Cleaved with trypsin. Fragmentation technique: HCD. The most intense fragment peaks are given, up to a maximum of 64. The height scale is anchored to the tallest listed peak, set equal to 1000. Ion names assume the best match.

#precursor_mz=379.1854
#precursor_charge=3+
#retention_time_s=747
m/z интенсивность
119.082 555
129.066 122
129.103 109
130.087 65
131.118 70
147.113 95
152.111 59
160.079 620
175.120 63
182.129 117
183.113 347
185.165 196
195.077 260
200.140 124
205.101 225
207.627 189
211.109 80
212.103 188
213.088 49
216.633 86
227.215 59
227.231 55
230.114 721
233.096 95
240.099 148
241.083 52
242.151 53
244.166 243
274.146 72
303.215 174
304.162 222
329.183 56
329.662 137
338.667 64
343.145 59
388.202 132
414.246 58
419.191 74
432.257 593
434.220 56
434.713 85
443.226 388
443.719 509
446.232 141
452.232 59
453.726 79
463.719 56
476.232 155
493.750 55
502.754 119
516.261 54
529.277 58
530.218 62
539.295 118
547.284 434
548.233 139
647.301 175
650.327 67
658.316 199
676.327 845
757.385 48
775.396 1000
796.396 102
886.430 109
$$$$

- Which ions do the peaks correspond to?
  775.396 (y6) | 676.327 (y5) | 230.114 (internal TQ) | 432.257 (y3) | 443.719 (y7-NH3^2+) | 547.284 (y4) | 443.226 (y7-H2O^2+) | 205.101 (a2) | 658.316 (y5-H2O) | 207.627 (y3-H2O^2+) | 212.103 (internal TQ-H2O) | 303.215 (y2) | 329.662 (y5-H2O^2+) | 388.202 (y6^2+) | 502.754 (y8^2+) | 886.430 (y7-NH3) | 129.103 (y1-H2O) | 233.096 (b2) | 147.113 (y1) | 216.633 (y3^2+) | 274.146 (y4^2+) | 130.087 (y1-NH3) | 338.667 (y5^2+) | 530.218 (internal EDER) | 343.145 (b3-H2O) | 152.111 (y2^2+) | 452.232 (y7^2+) | 414.246 (y3-H2O) | 529.277 (y4-H2O) | 329.183 (internal TQV) | 493.750 (y8-H2O^2+) | 757.385 (y6-H2O)

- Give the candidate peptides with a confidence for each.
  MTQVEDERK
P(correct): 0.99

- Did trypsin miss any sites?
  1: after R8.

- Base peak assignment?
  The annotation at m/z 775.396 is y6, which stands for the last 6 residues (VEDERK), charge 1+.

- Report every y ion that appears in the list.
  y1, y2, y3, y4, y5, y6, y7 and y8.